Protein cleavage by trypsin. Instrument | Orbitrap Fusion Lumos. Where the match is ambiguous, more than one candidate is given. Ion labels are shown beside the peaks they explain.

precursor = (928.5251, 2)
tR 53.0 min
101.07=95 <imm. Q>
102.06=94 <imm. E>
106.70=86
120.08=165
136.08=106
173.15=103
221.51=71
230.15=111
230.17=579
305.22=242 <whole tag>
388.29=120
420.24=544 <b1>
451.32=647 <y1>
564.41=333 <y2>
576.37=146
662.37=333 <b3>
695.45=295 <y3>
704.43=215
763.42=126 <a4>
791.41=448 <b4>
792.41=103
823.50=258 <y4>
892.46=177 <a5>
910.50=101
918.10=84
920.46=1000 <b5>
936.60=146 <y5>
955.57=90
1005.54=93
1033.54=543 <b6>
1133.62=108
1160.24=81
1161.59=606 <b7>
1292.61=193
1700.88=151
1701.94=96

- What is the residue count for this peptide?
  A total of 10 residues.

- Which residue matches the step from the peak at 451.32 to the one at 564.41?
  The gap amounts to 113.09; the matching residue is leucine or isoleucine (L/I) at residue mass 113.08.

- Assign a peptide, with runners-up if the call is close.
  (+304.21)-DLEEEIQMLK(+304.21) (confidence 0.99)